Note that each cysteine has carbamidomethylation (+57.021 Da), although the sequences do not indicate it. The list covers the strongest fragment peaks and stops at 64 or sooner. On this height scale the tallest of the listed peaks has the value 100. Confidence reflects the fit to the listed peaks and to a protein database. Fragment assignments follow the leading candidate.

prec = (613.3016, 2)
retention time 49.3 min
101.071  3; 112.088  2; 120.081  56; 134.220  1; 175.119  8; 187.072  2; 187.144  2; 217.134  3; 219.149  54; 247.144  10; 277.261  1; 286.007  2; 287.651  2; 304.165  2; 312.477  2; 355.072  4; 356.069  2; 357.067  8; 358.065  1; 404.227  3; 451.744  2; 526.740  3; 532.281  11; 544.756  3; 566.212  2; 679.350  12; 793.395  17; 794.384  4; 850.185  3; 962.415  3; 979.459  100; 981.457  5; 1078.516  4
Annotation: [(175.119, "y(1) +R"), (404.227, "y(3) +QT"), (532.281, "y(4) +Q"), (679.350, "y(5) +F"), (793.395, "y(6) +N"), (979.459, "y(8) +GE"), (1078.516, "y(9) +V"), (247.144, "b(2) +FV"), (304.165, "b(3) +G"), (219.149, "a(2)"), (187.072, "int. GE"), (101.071, "imm(Q)"), (112.088, "imm(R-NH3)"), (120.081, "imm(F)")]
Peptide call: FVGENFQQTR (prob. 0.99)
Chemical formula: C54H80N16O17
Precursor mass error: -0.1 ppm
Cleavages seen: 8 of 9
Neutral mass: 1224.589 Da
Peptide ends: one end was not made by the enzyme

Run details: This sample is of Drosophila melanogaster origin. Experimental condition: strain: w1118; material: sperm from seminal vesicles; time: 7 days old; medium: cornmeal medium. Digested with trypsin. Acquisition instrument: Q Exactive.